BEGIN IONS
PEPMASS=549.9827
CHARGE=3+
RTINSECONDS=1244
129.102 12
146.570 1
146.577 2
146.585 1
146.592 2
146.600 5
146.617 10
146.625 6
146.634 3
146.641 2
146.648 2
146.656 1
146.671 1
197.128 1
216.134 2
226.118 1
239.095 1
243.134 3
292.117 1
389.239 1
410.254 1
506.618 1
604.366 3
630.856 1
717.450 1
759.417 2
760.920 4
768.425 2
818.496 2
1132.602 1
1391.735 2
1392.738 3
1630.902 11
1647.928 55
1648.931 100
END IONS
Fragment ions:
y3 +KEL	389.24
y5 +SK	604.37
y6 +L	717.45
y7 +T	818.50
y12	1391.74
b2 2+ +KK	129.10
y2-H2O	243.13
prec	1647.93
y12 13C	1392.74
prec 13C	1648.93
Hits:
1) KKDKNTDTLSKKEL, fairly confident, 90%
Precursor error: +3.6 ppm; Share of listed intensity explained: 73%; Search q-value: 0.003; Protein match: Filaggrin (FLG, P20930); Residues: 20-33

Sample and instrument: Organism(s): Homo sapiens. The sample: run type: fraction series; strain: SK-N-MC expressing HLA-A*02:01; material: cells; health: Ewing sarcoma; treatment: untreated; extract: HLA class I peptides (bb7.2 immunoprecipitation); fraction: 2. Digestion: none; peptides measured without protease treatment. Acquired on Orbitrap Fusion.